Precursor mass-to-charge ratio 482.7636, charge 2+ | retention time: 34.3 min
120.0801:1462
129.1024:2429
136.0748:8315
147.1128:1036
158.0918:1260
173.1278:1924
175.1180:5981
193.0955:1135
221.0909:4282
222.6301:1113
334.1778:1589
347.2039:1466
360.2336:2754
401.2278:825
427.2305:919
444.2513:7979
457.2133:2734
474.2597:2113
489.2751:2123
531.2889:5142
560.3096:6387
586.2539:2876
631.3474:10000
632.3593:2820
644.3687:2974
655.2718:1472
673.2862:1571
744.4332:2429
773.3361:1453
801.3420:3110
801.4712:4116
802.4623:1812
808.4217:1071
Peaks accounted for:
  175.1180 y1 +R
  360.2336 y3 +GK
  489.2751 y4 +E
  560.3096 y5 +A
  631.3474 y6 +A
  744.4332 y7 +L
  401.2278 y8^2 +G
  221.0909 b2 +YG
  334.1778 b3 +L
  158.0918 y1-17
  193.0955 a2
  136.0748 imm. Y
Match: YGLAAEGKR
Confidence: confident
Chemical formula: C42H69N13O13; Error: -1.2 ppm; Explained intensity: 48%; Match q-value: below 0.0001; From protein: Myosin-binding protein C, cardiac-type (Mybpc3, P56741); Species: Rattus norvegicus

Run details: The sample originates from Rattus norvegicus. The peptides result from digestion with trypsin. MS used: Q Exactive.